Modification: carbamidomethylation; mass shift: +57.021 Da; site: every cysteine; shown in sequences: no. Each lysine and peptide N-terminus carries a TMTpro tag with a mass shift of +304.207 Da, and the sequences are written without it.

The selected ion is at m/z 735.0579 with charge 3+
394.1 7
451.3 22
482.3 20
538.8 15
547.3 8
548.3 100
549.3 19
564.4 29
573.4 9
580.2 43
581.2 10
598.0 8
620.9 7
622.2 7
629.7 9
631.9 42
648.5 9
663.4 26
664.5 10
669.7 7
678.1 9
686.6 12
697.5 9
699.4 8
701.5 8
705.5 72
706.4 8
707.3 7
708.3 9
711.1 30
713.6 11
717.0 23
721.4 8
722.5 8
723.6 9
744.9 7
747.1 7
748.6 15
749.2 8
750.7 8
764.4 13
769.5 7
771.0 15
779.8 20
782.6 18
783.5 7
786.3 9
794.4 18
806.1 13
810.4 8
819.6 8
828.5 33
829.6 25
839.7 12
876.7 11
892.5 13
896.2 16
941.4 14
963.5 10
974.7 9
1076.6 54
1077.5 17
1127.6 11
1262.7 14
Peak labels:
  451.3 y1
  548.3 y2
  663.4 y3
  794.4 y4
  941.4 y5
  1127.6 y6
  564.4 y6^2
  620.9 y7^2
  764.4 b4
  892.5 b5
  963.5 b6
  482.3 b6^2
  1076.6 b7
  538.8 b7^2
  1262.7 b8
  631.9 b8^2
  705.5 b9^2
  771.0 b10^2
  828.5 b11^2
  549.3 y2 13C
  664.5 y3 13C
  1077.5 b7 13C
Potential peptides:
* MNTLQAIWM[Oxidation]MDPK | 0.80
* MNTLQAIWMM[Oxidation]DPK | 0.20
From protein: Heat shock protein 75 kDa, mitochondrial (TRAP1, Q12931); Residues: 292-304; Taxon: Homo sapiens; Measured neutral mass: 2202.152 Da

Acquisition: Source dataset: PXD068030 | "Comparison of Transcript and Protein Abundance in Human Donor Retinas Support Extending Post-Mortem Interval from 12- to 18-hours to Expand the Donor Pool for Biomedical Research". The sample is from Homo sapiens. The sample: material: retina (macular punch inferior to fovea); mixed in multiplex: post-mortem interval 12 h and 18 h, 7 donors; fraction: high pH fraction 35% acetonitrile. The peptides come from proteins digested with trypsin. Instrument = Orbitrap Eclipse; fragmentation = CID. Expect fragment mass errors of up to 0.5 m/z.